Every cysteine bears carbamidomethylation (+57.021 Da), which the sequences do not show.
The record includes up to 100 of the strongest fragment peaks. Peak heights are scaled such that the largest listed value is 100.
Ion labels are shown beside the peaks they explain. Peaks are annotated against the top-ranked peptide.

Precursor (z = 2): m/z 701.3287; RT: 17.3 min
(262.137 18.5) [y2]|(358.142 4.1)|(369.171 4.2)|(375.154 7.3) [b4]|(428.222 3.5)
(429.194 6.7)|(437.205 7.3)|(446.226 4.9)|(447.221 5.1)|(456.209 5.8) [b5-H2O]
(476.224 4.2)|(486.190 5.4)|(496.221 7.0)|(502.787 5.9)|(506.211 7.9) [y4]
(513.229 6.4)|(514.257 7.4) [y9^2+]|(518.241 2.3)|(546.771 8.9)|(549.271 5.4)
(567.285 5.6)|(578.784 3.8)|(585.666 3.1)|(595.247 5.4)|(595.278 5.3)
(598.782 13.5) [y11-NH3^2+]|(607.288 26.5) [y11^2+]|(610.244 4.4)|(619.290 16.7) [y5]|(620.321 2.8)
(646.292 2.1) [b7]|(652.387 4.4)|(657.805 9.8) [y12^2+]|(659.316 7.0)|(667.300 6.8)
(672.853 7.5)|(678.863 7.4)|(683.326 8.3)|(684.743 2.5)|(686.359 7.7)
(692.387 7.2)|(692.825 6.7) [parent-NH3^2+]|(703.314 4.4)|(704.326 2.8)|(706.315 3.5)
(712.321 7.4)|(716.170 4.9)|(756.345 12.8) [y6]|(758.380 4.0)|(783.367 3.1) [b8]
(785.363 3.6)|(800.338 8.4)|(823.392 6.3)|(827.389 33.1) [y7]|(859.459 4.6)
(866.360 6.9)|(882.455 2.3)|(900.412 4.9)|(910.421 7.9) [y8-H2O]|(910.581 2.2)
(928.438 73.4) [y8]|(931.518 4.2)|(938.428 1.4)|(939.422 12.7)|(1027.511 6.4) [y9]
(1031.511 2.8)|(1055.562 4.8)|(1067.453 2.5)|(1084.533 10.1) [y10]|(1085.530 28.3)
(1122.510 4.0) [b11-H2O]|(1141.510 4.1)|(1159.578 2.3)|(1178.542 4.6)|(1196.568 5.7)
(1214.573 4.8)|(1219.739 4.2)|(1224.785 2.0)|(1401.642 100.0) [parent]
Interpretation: STEGVTAHLDEDK
Chance of being right: 0.99
Bond coverage: 10 of 12; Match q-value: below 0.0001; Order taken from the database: D10-E11, D12-K13

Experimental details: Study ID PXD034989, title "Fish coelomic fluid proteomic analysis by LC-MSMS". Digestion enzyme: trypsin. Analysis was carried out on timsTOF Pro.